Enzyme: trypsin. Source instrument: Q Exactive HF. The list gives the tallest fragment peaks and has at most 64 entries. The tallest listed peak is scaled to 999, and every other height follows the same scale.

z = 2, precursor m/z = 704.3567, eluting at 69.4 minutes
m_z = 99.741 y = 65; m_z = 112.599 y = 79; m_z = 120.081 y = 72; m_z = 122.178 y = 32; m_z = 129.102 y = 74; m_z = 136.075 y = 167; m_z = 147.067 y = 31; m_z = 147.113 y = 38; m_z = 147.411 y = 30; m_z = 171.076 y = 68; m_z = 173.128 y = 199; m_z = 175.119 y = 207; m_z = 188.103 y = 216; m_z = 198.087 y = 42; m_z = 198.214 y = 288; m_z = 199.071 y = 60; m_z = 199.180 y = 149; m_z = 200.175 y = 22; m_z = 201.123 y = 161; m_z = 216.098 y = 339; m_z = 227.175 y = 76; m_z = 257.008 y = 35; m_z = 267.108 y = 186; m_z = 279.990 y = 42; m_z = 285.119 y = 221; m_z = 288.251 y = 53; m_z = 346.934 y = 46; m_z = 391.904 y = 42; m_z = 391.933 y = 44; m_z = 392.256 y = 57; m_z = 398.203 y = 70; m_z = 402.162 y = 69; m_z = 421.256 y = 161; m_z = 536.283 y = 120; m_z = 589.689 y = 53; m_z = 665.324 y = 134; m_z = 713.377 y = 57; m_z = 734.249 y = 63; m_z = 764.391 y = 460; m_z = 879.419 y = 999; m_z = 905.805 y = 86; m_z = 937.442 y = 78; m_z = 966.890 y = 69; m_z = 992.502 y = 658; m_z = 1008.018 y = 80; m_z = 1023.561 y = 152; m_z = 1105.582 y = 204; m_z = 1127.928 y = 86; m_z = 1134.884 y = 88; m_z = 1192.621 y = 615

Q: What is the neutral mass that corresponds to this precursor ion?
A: Take the m/z, subtract 1.00728, multiply what remains by 2, and you get 1406.699 Da.

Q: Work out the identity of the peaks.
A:
120.08  imm F
173.13  SL-CO internal
175.12  y1
188.10  a2
198.09  b2-H2O
199.07  b2-NH3
199.18  LI-CO internal
201.12  SL internal
216.10  b2
227.18  LI internal
285.12  b3-H2O
398.20  b4-H2O
421.26  y3
536.28  y4
665.32  y5
764.39  y6
879.42  y7
992.50  y8
1105.58  y9
1192.62  y10

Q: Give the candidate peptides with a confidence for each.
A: NTSLIDVEDVFR, very high, 99%

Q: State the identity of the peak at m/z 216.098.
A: Ion b2 is the peak at m/z 216.098: the first 2 residues (NT), charge 1+.

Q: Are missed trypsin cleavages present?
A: No site was missed.

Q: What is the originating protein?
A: V-type proton ATPase subunit F (G4VCC0), residues 45 to 56.

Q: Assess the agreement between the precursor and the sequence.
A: The error is -3.8 ppm, given a calculated m/z of 704.3594.